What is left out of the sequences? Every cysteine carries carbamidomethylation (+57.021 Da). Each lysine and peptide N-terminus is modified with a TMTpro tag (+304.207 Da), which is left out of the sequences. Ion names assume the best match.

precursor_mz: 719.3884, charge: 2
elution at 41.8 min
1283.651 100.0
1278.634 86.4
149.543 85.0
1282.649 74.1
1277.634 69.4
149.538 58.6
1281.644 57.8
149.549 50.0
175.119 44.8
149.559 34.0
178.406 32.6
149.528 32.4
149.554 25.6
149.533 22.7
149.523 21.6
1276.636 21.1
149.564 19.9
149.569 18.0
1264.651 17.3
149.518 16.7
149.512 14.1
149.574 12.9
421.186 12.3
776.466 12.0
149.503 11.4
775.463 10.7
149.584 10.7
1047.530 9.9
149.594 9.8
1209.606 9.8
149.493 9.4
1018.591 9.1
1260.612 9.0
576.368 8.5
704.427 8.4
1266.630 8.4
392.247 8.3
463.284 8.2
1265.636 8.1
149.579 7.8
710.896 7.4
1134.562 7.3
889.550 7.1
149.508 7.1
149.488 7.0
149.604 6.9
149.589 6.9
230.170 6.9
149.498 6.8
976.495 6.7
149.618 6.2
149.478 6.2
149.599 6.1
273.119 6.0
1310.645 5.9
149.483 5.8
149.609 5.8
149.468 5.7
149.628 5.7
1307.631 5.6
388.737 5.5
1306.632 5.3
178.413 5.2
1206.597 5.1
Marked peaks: 175.119 -> y1 +R, 421.186 -> y3 +MD, 392.247 -> b1 +S, 463.284 -> b2 +A, 576.368 -> b3 +L, 704.427 -> b4 +Q, 775.463 -> b5 +A, 273.119 -> y2-NH3
Sequence: SALQALEMDR (strong)
Formula: C54[13C]7H105N15[15N]2O20S
Theoretical neutral mass: 1436.7618 Da
Precursor mass error: +0.3 ppm
Matched intensity: 9%
Bonds covered: 7 of 9
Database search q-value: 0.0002
Species: Homo sapiens
Observed mass: 1436.762 Da
Residues the ladder does not order: L6-E7, M8-D9

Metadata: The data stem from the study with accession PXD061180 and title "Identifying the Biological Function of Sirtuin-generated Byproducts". Sample source (organism): Homo sapiens. Enzyme: trypsin. Measured on Orbitrap Fusion Lumos (HCD).